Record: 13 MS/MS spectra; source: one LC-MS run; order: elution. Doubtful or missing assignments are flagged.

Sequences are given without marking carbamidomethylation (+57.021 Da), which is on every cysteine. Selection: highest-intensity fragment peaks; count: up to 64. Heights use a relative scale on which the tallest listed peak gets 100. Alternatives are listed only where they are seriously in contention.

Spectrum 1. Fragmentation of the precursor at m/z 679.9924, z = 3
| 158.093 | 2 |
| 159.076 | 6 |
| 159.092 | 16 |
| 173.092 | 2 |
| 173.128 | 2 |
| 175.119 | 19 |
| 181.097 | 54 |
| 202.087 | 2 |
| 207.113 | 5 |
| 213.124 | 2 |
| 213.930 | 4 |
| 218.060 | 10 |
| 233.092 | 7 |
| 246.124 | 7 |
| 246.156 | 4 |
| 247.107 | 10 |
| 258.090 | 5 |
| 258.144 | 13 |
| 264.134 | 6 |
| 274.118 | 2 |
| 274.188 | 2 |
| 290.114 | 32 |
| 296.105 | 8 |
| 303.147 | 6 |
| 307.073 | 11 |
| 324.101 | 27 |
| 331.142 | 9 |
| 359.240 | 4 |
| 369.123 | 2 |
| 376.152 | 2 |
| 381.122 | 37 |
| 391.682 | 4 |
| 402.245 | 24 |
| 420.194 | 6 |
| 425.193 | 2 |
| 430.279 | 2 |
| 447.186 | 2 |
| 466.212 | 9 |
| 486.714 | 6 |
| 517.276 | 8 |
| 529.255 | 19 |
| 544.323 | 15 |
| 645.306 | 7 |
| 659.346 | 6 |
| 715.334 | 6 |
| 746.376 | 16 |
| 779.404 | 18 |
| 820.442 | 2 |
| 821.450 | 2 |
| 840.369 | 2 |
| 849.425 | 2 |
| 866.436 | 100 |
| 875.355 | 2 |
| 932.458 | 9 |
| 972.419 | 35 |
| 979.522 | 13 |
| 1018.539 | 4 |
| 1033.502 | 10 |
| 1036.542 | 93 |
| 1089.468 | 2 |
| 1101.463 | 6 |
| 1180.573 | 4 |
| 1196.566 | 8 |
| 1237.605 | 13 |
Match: QYTAAQHGFTWSDNAIAR with an M+1 precursor
Conf.: 0.99
Modifications: none; Theoretical neutral mass: 2035.9500 Da; Matched intensity: 19%; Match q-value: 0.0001; Organism: Dreissena polymorpha; Neutral mass: 2036.955 Da (M+1 peak)
What each peak is: 175.119 [y1], 746.376 [y7], 159.092 [immonium W], 544.323 [y5], 1237.605 [y11], 1033.502 [y9], 932.458 [y8], 645.306 [b6-H2O], 264.134 [a2], 659.346 [y6], 420.194 [b8-H2O++], 1180.573 [y10], 246.156 [y2], 359.240 [y3], 391.682 [b7-H2O++], 274.118 [b2-H2O], 447.186 [b4-NH3], 376.152 [b3-NH3], 430.279 [y4], 158.093 [y1-NH3], 840.369 [b8-NH3]

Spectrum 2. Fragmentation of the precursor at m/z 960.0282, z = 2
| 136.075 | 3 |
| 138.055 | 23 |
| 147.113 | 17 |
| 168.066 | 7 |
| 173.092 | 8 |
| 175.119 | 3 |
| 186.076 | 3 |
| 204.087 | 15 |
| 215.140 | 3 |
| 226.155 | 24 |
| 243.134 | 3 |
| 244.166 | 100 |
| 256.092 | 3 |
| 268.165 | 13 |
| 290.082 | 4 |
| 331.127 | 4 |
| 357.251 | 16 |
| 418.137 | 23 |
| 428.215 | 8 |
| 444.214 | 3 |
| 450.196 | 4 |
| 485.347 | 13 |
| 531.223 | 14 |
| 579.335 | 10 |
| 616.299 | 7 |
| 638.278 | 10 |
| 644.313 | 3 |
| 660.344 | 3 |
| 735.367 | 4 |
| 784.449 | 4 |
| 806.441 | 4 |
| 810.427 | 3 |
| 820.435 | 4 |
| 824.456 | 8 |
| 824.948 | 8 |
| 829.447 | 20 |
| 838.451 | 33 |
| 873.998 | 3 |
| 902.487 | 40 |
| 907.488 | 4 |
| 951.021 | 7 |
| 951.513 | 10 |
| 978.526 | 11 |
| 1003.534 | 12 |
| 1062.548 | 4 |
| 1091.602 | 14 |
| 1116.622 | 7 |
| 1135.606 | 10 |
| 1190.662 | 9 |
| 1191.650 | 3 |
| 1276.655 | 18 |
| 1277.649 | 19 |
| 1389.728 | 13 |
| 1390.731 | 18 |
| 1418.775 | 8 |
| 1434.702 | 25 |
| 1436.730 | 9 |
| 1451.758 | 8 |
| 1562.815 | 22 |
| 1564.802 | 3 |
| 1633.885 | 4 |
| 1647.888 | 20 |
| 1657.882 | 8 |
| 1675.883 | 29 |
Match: ATISQDLVLATPSDKLPK, carrying a sodium ion in place of a proton (+21.982 Da) at an undetermined site
Conf.: 0.90
Organism: Dreissena polymorpha; Neutral mass: 1918.042 Da
What each peak is: 244.166 [y2], 838.451 [b16++], 1675.883 [b16], 1434.702 [b14], 226.155 [y2-H2O], 1562.815 [b15], 1647.888 [a16], 829.447 [b16-H2O++], 147.113 [y1], 357.251 [y3], 1091.602 [y10], 268.165 [b3-H2O], 485.347 [y4], 978.526 [y9], 951.513 [parent-NH3++], 1190.662 [y11], 1418.775 [y13], 1657.882 [b16-H2O], 173.092 [b2], 951.021 [parent-H2O++], 616.299 [b6], 806.441 [y7], 907.488 [y8], 1633.885 [y15], 331.127 [int SQD], 450.196 [int PSD[+21.9819]K], 444.214 [int ISQD], 215.140 [int TI], 810.427 [b8-H2O], 873.998 [y16++]

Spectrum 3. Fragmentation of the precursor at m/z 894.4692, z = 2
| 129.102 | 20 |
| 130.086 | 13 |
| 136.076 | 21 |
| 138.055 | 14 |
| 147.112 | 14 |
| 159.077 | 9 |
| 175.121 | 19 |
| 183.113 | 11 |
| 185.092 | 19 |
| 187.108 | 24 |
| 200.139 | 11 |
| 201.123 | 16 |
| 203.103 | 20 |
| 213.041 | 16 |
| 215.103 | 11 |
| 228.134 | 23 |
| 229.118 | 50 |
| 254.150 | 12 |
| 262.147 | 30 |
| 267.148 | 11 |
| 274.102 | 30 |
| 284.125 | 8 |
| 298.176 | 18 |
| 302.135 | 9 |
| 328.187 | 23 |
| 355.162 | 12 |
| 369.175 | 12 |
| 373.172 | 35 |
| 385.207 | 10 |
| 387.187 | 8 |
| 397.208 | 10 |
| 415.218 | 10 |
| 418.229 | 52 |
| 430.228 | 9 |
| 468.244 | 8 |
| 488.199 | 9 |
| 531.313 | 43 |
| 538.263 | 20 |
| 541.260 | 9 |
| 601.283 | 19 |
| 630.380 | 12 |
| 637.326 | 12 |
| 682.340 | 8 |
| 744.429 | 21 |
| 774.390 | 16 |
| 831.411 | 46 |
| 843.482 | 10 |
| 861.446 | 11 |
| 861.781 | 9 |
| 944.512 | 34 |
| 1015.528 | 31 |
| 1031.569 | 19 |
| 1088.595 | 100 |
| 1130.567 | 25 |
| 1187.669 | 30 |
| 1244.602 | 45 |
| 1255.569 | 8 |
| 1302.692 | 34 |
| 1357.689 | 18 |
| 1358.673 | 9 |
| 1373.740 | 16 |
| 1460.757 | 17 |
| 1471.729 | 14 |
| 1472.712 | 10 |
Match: TTLNLNDALGHVFESR with an M+1 precursor
Conf.: 0.90
Modifications: none; Theoretical neutral mass: 1785.9010 Da; Matched intensity: 30%; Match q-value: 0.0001; Organism: Dreissena polymorpha; Neutral mass: 1786.924 Da (M+1 peak)
What each peak is: 831.411 [y7], 1244.602 [y11], 944.512 [y8], 1015.528 [y9], 262.147 [y2], 1130.567 [y10], 203.103 [b2], 538.263 [y4], 185.092 [b2-H2O], 175.121 [y1], 298.176 [b3-H2O], 1357.689 [y12], 774.390 [y6], 1471.729 [y13], 637.326 [y5], 430.228 [b4]

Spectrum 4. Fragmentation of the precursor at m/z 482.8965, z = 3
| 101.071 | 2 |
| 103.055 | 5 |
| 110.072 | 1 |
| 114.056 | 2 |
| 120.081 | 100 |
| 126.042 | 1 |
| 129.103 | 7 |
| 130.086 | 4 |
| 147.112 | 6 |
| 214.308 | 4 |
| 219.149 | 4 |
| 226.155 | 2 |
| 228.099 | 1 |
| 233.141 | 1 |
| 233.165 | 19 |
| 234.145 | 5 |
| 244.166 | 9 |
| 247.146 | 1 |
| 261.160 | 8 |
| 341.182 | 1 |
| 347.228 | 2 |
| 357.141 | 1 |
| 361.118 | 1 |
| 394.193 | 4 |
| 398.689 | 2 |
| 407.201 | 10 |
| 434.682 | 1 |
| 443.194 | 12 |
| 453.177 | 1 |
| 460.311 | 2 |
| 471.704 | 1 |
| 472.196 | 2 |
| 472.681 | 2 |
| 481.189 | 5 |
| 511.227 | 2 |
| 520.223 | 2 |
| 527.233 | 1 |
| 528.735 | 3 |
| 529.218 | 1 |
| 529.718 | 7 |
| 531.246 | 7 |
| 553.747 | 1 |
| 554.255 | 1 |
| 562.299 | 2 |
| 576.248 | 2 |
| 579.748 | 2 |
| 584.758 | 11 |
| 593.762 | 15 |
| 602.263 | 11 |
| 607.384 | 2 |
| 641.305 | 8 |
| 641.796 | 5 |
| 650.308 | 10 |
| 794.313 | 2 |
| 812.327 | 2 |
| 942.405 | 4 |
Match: FLFVQPDGFNPK + a calcium ion in place of two protons (+37.947 Da) (site open)
Conf.: 0.90
Neutral mass: 1445.668 Da
What each peak is: 120.081 [immonium F], 233.165 [a2], 593.762 [y10++], 584.758 [y10-H2O++], 650.308 [y11++], 244.166 [y2], 261.160 [b2], 641.305 [y11-H2O++], 129.103 [y1-H2O], 147.112 [y1], 641.796 [y11-NH3++], 219.149 [int FV-CO], 130.086 [y1-NH3], 942.405 [b8], 794.313 [y7-H2O], 226.155 [y2-H2O], 812.327 [y7], 562.299 [y5], 511.227 [y9-H2O++], 101.071 [immonium Q], 247.146 [int FV], 341.182 [y3-NH3]

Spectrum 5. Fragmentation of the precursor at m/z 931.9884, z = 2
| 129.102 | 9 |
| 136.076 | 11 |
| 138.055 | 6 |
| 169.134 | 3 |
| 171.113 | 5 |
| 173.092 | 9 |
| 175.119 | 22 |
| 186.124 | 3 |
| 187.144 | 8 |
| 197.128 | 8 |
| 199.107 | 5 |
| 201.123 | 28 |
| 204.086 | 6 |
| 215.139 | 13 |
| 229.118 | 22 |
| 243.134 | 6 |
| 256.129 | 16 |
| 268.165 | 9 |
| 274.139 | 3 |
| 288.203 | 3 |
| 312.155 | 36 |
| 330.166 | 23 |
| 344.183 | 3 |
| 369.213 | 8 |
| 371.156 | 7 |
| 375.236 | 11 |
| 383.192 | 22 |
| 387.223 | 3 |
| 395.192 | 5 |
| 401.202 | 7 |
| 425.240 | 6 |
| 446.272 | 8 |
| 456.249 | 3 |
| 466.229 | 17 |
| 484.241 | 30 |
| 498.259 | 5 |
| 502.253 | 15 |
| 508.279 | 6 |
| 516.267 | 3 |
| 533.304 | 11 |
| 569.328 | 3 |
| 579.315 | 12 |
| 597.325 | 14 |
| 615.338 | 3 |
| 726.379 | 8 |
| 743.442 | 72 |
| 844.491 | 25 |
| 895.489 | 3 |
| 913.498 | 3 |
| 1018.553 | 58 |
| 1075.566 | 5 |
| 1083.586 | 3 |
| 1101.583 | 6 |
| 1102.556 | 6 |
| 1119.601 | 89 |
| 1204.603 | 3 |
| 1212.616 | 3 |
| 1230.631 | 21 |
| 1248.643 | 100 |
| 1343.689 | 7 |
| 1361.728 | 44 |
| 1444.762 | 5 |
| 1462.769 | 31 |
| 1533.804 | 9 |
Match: DLTATLETSSTPISAS[+27.9949]LK
Conf.: 0.75
Runners-up: DLTATLETSSTPIS[+27.9949]ASLK (confidence 0.10)
Same sequence; the site is what is uncertain.
Organism: Dreissena polymorpha; Neutral mass: 1861.962 Da
What each peak is for the leading candidate: 1248.643 [y12], 1119.601 [y11], 743.442 [y7], 1018.553 [y10], 1361.728 [y13], 312.155 [b3-H2O], 1462.769 [y14], 484.241 [b5-H2O], 201.123 [a2], 844.491 [y8], 330.166 [b3], 229.118 [b2], 383.192 [b4-H2O], 1230.631 [y12-H2O], 256.129 [int TAT-H2O], 502.253 [b5], 597.325 [b6-H2O], 215.139 [int LT], 173.092 [int TA], 129.102 [y1-H2O], 1533.804 [y15], 369.213 [int PISA], 726.379 [b7-H2O], 187.144 [int LT-CO], 197.128 [int LT-H2O], 401.202 [b4], 1343.689 [y13-H2O], 243.134 [int LE], 1101.583 [y11-H2O], 1102.556 [y11-NH3], 1444.762 [y14-H2O], 199.107 [int TP], 171.113 [int TP-CO], 615.338 [b6], 274.139 [int TAT], 344.183 [int TLE], 913.498 [y9-H2O], 516.267 [y5-NH3], 387.223 [int LTAT]

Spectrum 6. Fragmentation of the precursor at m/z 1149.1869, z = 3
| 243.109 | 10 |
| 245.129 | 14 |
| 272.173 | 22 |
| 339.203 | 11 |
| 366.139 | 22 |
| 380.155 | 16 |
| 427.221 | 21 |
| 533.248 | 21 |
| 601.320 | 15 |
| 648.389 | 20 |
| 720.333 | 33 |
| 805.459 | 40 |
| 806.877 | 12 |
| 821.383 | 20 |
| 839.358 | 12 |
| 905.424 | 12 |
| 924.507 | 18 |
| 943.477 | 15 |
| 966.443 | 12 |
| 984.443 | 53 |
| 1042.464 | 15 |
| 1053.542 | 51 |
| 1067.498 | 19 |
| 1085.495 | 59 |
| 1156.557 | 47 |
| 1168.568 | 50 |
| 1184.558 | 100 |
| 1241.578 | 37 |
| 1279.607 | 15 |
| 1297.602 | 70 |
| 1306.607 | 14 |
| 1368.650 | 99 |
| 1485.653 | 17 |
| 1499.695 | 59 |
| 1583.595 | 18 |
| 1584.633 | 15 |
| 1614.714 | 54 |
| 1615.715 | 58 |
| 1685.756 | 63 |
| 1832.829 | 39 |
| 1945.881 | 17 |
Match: YDRGEVTYTVGENQFADMAEDEFEKTMLR with an M+1 precursor
Conf.: 0.95
Modifications: none; Theoretical neutral mass: 3443.5286 Da; Matched intensity: 74%; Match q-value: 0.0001; Neutral mass: 3444.539 Da (M+1 peak)
What each peak is: 1184.558 [b10], 1368.650 [y11], 1297.602 [y10], 1685.756 [y14], 1085.495 [b9], 1499.695 [y12], 1615.715 [y13 13C], 1614.714 [y13], 984.443 [b8], 1053.542 [y8], 1168.568 [y9], 1832.829 [y15], 1241.578 [b11], 720.333 [b6], 821.383 [b7], 648.389 [y5], 1067.498 [b9-H2O], 924.507 [y7], 1945.881 [b17], 1279.607 [y10-H2O], 966.443 [b8-H2O], 806.877 [b14++], 243.109 [int NQ]

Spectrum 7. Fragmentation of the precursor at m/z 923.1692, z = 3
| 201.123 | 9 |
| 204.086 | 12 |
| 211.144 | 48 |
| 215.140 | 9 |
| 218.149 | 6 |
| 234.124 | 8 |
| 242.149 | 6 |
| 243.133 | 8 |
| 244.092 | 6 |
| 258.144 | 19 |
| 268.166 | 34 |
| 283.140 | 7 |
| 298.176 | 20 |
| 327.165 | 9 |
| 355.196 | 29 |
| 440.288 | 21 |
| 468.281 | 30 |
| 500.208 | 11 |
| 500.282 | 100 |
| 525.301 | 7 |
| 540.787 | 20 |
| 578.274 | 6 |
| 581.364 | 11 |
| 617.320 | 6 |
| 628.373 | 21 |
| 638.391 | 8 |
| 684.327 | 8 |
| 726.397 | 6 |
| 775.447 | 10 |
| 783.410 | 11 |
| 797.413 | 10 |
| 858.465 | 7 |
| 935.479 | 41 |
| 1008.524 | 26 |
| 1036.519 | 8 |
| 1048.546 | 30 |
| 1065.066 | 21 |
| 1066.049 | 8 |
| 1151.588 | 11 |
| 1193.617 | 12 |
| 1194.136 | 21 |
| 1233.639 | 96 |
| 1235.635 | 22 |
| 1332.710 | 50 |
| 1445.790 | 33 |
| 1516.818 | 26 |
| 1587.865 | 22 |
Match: GLPISGILGDQQAALVGQLCFKPGQAK with an M+1 precursor
Conf.: 0.99
Modifications: only the fixed ones; Theoretical neutral mass: 2765.4898 Da; Matched intensity: 80%; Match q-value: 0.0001; Organism: Dreissena polymorpha; Neutral mass: 2766.486 Da (M+1 peak)
What each peak is: 500.282 [y5], 1233.639 [y11], 1332.710 [y12], 211.144 [int LP], 935.479 [y8], 268.166 [b3], 1445.790 [y13], 1048.546 [y9], 468.281 [b5], 355.196 [int PISG], 1516.818 [y14], 1008.524 [y19++], 1587.865 [y15], 628.373 [y6], 1065.066 [y20++], 440.288 [a5], 298.176 [int PIS], 258.144 [int ISG], 1193.617 [y23++], 581.364 [int PISGIL], 775.447 [y7], 201.123 [y2-NH3], 638.391 [b7], 525.301 [b6], 858.465 [y16++], 283.140 [int PGQ], 617.320 [y11++], 218.149 [y2], 244.092 [int DQ], 242.149 [int QL]

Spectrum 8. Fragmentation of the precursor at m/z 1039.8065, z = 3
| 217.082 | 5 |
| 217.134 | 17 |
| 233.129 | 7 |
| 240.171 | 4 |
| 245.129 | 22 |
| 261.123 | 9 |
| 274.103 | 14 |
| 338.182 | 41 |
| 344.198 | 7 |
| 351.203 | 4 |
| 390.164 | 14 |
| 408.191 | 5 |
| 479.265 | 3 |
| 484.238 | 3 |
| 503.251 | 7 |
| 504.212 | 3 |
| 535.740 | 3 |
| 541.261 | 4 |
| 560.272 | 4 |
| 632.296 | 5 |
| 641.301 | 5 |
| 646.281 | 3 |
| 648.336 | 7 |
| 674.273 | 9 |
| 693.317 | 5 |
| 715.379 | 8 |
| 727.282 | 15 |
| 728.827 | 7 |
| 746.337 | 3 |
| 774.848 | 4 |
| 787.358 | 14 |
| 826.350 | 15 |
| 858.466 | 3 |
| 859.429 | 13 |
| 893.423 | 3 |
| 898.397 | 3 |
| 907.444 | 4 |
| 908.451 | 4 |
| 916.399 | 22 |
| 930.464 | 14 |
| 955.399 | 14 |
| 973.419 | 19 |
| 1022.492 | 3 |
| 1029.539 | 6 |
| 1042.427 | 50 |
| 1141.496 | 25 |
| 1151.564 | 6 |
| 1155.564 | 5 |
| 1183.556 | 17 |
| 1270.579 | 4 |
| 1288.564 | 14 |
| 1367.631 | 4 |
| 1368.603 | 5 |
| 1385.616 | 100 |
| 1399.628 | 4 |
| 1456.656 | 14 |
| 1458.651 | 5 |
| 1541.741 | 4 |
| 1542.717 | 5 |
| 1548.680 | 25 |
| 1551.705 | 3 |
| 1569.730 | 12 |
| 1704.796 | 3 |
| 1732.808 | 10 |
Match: [+43.0058]-TMHGGFLEGPISEGIYPFVSEVNCDYR
Conf.: 0.30
Neutral mass: 3116.398 Da
What each peak is: 1385.616 [y11], 1042.427 [y8], 338.182 [y2], 1141.496 [y9], 1548.680 [y12], 245.129 [int PF], 916.399 [b8], 973.419 [b9], 1183.556 [b11], 217.134 [int PF-CO], 826.350 [y6], 727.282 [y5], 274.103 [int SEG], 1288.564 [y10], 955.399 [y7], 787.358 [b7], 1456.656 [b14], 1569.730 [b15], 1732.808 [b16], 674.273 [b6], 261.123 [int YP], 344.198 [int PFV], 233.129 [int YP-CO], 728.827 [b14++], 1155.564 [a11], 693.317 [y11++], 1368.603 [y11-NH3], 217.082 [int SE], 408.191 [int YPF], 774.848 [y12++], 1541.741 [a15], 560.272 [int PFVSE], 1399.628 [b13], 1270.579 [b12], 484.238 [int PISEG], 646.281 [a6], 535.740 [b10++], 898.397 [b8-H2O], 1704.796 [a16]

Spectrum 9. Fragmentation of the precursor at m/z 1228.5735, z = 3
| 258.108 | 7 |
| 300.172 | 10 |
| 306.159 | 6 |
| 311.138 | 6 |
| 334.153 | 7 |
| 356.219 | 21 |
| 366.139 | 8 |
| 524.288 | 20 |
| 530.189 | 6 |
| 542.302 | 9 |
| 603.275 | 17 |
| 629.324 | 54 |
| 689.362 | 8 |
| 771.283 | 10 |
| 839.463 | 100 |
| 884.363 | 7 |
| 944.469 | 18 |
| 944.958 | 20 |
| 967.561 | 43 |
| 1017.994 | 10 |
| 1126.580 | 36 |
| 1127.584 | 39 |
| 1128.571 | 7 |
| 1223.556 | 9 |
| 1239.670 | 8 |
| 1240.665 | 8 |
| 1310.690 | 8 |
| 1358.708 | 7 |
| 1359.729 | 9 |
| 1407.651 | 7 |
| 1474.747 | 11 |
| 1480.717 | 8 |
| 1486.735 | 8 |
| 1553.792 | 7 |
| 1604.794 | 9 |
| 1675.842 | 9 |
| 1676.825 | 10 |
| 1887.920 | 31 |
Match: ELLWFYQEGASYCFPDAMDEYVKPIPEVER with an M+2 precursor
Conf.: 0.90
Modifications: only the fixed ones; Theoretical neutral mass: 3680.6844 Da; Matched intensity: 61%; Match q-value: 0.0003; Organism: Dreissena polymorpha; Neutral mass: 3682.699 Da (M+2 peak)
What each peak is: 839.463 [y7], 629.324 [y5], 967.561 [y8], 1887.920 [y16], 356.219 [b3], 524.288 [b4-H2O], 944.469 [y16++], 300.172 [int LW], 1017.994 [y17++], 1675.842 [y14], 542.302 [b4], 1604.794 [y13], 689.362 [b5], 258.108 [int QE], 1358.708 [y11], 334.153 [int WF], 306.159 [y5-H2O++], 530.189 [int PDAMD], 311.138 [int FY]

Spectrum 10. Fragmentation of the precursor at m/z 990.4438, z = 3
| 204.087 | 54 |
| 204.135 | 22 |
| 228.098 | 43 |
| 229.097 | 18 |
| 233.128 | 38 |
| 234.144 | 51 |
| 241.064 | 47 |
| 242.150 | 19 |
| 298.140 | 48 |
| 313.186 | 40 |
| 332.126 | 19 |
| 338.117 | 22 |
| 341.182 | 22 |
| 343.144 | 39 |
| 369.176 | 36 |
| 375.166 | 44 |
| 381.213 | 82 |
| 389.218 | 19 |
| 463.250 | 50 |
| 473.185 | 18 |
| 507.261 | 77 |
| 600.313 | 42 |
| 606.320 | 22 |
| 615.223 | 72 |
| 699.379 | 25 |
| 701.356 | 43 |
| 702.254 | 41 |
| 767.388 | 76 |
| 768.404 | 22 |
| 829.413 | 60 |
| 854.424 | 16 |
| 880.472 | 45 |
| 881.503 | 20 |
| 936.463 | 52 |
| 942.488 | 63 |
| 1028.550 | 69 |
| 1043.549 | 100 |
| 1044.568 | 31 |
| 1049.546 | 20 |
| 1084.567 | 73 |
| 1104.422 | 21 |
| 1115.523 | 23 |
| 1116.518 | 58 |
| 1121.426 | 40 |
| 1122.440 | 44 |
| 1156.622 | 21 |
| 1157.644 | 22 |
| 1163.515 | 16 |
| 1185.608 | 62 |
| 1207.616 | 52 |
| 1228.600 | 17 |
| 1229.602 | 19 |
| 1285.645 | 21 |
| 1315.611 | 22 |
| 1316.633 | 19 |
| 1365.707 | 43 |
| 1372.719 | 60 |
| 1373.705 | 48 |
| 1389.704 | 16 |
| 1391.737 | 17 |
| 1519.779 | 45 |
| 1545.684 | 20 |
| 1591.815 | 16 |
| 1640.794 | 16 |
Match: FGPCQDQSSNPMNNGFTGFISEAVFSK with an M+3 precursor
Conf.: 0.70
Runners-up: FGPCQDQSSNPMNN[+0.9840]GFTGFISEAVFSK with an M+2 precursor (confidence 0.15)
A deamidated peptide is hard to tell from a heavier isotope of the unmodified one.
Organism: Dreissena polymorpha; Neutral mass: 2968.310 Da (M+3 peak)
What each peak is for the leading candidate: 381.213 [y3], 767.388 [y7], 1084.567 [y10], 1185.608 [y11], 234.144 [y2], 463.250 [y4-NH3], 880.472 [y8], 1121.426 [b10], 343.144 [int NPM], 1104.422 [b10-NH3], 1389.704 [y13]

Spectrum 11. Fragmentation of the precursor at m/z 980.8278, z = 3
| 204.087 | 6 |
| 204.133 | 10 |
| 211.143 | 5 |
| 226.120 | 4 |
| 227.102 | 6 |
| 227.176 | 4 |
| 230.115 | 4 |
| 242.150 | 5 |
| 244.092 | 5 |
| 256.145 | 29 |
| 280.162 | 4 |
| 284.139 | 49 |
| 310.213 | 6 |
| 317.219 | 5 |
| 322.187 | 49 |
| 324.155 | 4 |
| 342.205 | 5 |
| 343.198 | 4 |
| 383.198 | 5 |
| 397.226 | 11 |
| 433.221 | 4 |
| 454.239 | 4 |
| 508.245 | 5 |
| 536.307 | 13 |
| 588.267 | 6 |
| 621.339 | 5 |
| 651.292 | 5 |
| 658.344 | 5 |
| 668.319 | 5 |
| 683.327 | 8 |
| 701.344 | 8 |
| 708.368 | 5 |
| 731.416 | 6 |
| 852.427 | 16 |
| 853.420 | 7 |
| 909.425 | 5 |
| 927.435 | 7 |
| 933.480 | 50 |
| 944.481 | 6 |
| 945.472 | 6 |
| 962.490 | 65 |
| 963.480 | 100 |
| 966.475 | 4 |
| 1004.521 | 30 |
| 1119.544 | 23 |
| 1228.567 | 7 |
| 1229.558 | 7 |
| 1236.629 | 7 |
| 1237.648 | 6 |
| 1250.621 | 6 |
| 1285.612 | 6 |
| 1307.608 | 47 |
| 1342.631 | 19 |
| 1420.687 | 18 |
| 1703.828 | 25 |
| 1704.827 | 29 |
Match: IQTQTEPEPLVPWLGMDAPQSLADFR with an M+1 precursor
Conf.: 0.99
Modifications: none; Theoretical neutral mass: 2938.4535 Da; Matched intensity: 48%; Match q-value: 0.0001; Organism: Dreissena polymorpha; Neutral mass: 2939.462 Da (M+1 peak)
What each peak is: 933.480 [y8], 322.187 [y2], 1307.608 [y12], 1004.521 [y9], 1704.827 [y15 13C], 1703.828 [y15], 1119.544 [y10], 1420.687 [y13], 852.427 [y15++], 536.307 [int PEPLV], 397.226 [int PWL], 683.327 [b6-H2O], 701.344 [b6], 1236.629 [b11], 927.435 [b8], 310.213 [int PLV], 621.339 [y5], 909.425 [b8-H2O], 508.245 [y4], 242.150 [b2], 708.368 [y6], 324.155 [int PEP], 343.198 [b3]

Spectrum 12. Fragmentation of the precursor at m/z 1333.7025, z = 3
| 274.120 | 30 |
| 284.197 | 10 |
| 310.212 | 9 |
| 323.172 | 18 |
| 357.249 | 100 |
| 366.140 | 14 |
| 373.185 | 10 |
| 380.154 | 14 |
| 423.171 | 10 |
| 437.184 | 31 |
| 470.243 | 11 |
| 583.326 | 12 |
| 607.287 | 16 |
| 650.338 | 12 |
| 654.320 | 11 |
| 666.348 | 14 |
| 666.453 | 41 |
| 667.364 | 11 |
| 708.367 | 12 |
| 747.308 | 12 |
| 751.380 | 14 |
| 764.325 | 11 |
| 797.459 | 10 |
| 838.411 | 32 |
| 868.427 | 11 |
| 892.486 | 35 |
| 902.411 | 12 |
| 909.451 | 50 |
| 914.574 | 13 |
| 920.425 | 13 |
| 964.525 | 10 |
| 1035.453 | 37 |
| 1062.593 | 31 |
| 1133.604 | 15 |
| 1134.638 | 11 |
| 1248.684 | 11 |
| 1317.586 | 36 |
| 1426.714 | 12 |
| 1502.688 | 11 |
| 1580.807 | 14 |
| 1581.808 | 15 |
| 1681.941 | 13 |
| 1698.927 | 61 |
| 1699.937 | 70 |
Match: GVGNLCYGVDPGQPSPPQFITLPSNSANTLTFPVIPLK with an M+3 precursor
Conf.: 0.40
Runners-up: GVGNLCYGVDPGQPSPPQFITLPSNSAN[+0.9840]TLTFPVIPLK with an M+2 precursor (confidence 0.10); GVGNLCYGVDPGQPSPPQFITLPSN[+0.9840]SANTLTFPVIPLK with an M+2 precursor (confidence 0.05)
A deamidated peptide is hard to tell from a heavier isotope of the unmodified one.
Neutral mass: 3998.086 Da (M+3 peak)
What each peak is for the leading candidate: 357.249 [y3], 1699.937 [y16 13C], 1698.927 [y16], 666.453 [y6], 1035.453 [b10], 1317.586 [b13], 437.184 [int LCY], 323.172 [int PPQ], 914.574 [y8], 920.425 [b9], 747.308 [b7-NH3], 583.326 [int PPQFI], 902.411 [b9-H2O], 654.320 [int PSPPQF], 373.185 [int PQF], 310.212 [int PVI]

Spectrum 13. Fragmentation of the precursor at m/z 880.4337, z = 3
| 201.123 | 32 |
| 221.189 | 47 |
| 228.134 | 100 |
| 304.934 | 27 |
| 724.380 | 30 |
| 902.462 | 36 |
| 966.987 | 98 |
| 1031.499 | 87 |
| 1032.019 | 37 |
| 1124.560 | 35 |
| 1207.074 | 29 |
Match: INYWEEIQDEVISWLYRPRE with an M+1 precursor
Conf.: 0.85
Modifications: none; Theoretical neutral mass: 2637.2864 Da; Matched intensity: 75%; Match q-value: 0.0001; Organism: Dreissena polymorpha; Neutral mass: 2638.279 Da (M+1 peak)
What each peak is: 228.134 [b2], 966.987 [y15++], 1031.499 [y16++], 902.462 [y14++], 1124.560 [y17++], 201.123 [int IS], 724.380 [y11++]

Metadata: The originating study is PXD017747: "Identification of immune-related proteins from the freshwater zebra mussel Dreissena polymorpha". Sample source (organism): Dreissena polymorpha. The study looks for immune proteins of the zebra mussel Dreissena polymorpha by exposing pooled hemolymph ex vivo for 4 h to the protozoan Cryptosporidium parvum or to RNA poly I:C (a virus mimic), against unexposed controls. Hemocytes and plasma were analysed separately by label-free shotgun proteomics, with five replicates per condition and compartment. Digestion: trypsin. For these measurements the instrument was Q Exactive HF.